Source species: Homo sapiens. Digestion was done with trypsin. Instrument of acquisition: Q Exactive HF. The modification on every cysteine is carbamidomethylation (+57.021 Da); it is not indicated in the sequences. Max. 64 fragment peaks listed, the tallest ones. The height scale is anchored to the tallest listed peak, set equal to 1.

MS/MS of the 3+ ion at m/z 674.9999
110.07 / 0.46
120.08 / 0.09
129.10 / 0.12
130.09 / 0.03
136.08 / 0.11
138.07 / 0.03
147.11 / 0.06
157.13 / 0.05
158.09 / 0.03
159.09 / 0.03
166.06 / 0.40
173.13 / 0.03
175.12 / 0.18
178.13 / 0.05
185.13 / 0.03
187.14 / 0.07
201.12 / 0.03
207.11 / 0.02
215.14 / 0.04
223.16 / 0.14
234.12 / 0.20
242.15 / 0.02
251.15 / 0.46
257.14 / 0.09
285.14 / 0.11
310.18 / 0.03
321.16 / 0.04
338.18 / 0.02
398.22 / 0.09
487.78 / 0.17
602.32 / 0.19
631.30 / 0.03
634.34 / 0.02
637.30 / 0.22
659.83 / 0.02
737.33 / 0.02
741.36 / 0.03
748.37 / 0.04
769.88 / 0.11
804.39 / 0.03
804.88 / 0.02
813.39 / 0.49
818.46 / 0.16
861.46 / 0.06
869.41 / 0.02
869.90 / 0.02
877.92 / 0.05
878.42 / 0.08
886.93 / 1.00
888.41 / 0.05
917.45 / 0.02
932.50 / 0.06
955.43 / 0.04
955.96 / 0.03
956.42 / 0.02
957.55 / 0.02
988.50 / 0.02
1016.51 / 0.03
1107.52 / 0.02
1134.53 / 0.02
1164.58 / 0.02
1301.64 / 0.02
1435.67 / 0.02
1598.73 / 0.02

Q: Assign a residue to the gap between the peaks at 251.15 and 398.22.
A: The spacing of 147.07 matches phenylalanine (F), whose residue mass is 147.07.

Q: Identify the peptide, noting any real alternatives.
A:
1. IHFSGYDNDRPGNLVYR	99%

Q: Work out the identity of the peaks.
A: y1 = 175.12, y2 = 338.18, y7 = 818.46, y8(2+) = 487.78, y10(2+) = 602.32, y11(2+) = 659.83, y12(2+) = 741.36, y13(2+) = 769.88, y14(2+) = 813.39, y15(2+) = 886.93, y16(3+) = 637.30, b2 = 251.15, b3 = 398.22, b13(2+) = 737.33, y1-NH3 = 158.09, y2-NH3 = 321.16, y14-H2O(2+) = 804.39, y14-NH3(2+) = 804.88, y15-H2O(2+) = 877.92, y15-NH3(2+) = 878.42, b4-H2O(2+) = 234.12, a2 = 223.16, internal HF-CO = 257.14, internal HF = 285.14, H immonium = 110.07, F immonium = 120.08, Y immonium = 136.08